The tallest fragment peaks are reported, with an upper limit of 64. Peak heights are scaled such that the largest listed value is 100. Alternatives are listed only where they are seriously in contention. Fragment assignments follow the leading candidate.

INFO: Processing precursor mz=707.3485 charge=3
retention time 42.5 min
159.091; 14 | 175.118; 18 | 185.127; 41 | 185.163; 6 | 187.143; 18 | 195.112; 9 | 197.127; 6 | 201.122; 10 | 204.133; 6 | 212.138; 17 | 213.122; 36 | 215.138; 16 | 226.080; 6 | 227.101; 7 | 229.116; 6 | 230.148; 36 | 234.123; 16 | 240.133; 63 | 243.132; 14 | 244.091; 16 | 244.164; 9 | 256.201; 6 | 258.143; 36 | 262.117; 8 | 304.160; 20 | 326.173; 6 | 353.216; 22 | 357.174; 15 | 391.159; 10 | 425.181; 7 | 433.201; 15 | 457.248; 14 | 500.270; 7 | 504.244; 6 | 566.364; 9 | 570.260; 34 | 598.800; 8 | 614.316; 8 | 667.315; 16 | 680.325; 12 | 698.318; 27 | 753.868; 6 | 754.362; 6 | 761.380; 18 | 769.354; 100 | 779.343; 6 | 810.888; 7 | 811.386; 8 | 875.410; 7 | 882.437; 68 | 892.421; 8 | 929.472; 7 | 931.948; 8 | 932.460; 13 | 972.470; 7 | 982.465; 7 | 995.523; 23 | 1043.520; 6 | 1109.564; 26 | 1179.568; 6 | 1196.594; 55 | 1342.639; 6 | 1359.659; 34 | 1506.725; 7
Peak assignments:
* 175.118 = y1
* 304.160 = y2
* 433.201 = y3
* 570.260 = y4
* 698.318 = y5
* 769.354 = y6
* 882.437 = y7
* 995.523 = y8
* 1109.564 = y9
* 1196.594 = y10
* 598.800 = y10++
* 1359.659 = y11
* 1506.725 = y12
* 753.868 = y12++
* 810.888 = y13++
* 875.410 = y14++
* 931.948 = y15++
* 982.465 = y16++
* 258.143 = b2
* 500.270 = b4
* 614.316 = b5
* 761.380 = b6
* 1179.568 = y10-NH3
* 1342.639 = y11-NH3
* 240.133 = b2-H2O
* 353.216 = b3-H2O
* 230.148 = a2
* 185.127 = internal-IA
* 187.143 = internal-TL-CO
* 197.127 = internal-TL-H2O
* 215.138 = internal-TL
* 226.080 = internal-EN-H2O
* 234.123 = internal-NF-CO
* 243.132 = internal-LE
* 244.091 = internal-EN
* 262.117 = internal-NF
* 357.174 = internal-LEN
* 391.159 = internal-ENF
* 425.181 = internal-NFY
* 504.244 = internal-LENF
* 811.386 = y13++ isotope
Possible sequences: {"(cam)-VTLENFYSNLIAQHEER": 0.85}
Formula: C93H142N26O31 | Cleavages seen: 16 of 16 | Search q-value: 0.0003 | Source protein: Serine/threonine-protein kinase 38 (STK38, Q15208) | Protein positions: 25-41 | Organism: Homo sapiens | Precursor neutral mass: 2119.024 Da | Residues the ladder does not order: none

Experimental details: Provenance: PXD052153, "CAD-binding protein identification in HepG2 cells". Sample source (organism): Homo sapiens. Sample details: strain: HepG2; material: cell lysate; genotype: stable expression of FLAG-tagged CAD; treatment: pull-down with bait FLAG-CAD; extract: anti-FLAG M2 affinity purification, on-bead tryptic digest. Digestion: trypsin. The fragmentation method was HCD, and the measurements were made on Q Exactive.